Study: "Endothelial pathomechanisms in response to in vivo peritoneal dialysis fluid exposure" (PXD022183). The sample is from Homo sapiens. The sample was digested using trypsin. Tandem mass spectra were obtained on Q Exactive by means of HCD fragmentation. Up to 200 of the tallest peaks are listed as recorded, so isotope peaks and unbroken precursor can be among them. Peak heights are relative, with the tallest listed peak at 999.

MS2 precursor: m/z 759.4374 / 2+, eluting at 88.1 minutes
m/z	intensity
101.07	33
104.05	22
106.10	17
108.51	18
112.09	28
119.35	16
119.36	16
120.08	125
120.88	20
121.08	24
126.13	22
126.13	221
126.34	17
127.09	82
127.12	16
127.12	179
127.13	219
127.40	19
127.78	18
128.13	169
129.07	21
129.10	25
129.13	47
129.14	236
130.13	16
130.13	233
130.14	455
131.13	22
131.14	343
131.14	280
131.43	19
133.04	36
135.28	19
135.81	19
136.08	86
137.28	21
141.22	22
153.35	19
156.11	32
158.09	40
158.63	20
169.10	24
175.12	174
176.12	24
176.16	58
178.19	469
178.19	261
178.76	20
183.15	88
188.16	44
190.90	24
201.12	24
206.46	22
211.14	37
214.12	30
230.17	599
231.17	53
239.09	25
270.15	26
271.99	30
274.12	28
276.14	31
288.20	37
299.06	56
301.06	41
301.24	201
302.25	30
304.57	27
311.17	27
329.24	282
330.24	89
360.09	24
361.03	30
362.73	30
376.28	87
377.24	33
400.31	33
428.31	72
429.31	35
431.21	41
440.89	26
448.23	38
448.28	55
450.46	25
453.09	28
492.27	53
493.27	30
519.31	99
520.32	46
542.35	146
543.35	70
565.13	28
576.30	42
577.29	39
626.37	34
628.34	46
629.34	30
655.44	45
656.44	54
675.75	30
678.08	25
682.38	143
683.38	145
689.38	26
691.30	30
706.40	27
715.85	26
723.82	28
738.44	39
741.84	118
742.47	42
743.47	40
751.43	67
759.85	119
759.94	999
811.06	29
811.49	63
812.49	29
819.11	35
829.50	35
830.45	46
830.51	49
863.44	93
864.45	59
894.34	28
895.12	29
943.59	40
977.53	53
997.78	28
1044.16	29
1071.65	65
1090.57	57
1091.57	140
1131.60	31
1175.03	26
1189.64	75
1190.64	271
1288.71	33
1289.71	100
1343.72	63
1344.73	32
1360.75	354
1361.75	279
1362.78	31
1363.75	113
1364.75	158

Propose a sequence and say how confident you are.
{"(tmt)-VVNISSLQC(cam)LR": "very high"}

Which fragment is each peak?
101.07 (immonium Q), 112.09 (immonium R-NH3), 126.13 (tag reporter), 126.13 (tag reporter), 127.12 (tag reporter), 127.12 (tag reporter), 127.13 (tag reporter), 128.13 (tag reporter), 129.13 (tag reporter), 129.14 (tag reporter), 130.13 (tag reporter), 130.13 (tag reporter), 130.14 (tag reporter), 131.13 (tag reporter), 131.14 (tag reporter), 131.14 (tag reporter), 133.04 (immonium C(cam)), 158.09 (y1-NH3), 175.12 (y1), 176.12 (y1 iso1), 230.17 (tag ion), 231.17 (tag ion iso1), 288.20 (y2), 301.24 (a1), 302.25 (a1 iso1), 329.24 (b1), 330.24 (b1 iso1), 400.31 (a2), 428.31 (b2), 429.31 (b2 iso1), 431.21 (y3-NH3), 448.23 (y3), 542.35 (b3), 543.35 (b3 iso1), 576.30 (y4), 655.44 (b4), 689.38 (y5), 742.47 (b5), 743.47 (b5 iso1), 811.49 (b6-H2O), 812.49 (b6-H2O iso1), 829.50 (b6), 863.44 (y7), 864.45 (y7 iso1), 1090.57 (y9), 1189.64 (y10)

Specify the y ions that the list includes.
y1, y2, y3, y4, y5, y7, y9 and y10.

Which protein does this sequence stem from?
Carbonyl reductase [NADPH] 3 (CBR3, O75828), residues 135 to 145.

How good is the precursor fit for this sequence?
Expected m/z 759.4372; deviation +0.3 ppm.

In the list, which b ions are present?
b1, b2, b3, b4, b5 and b6.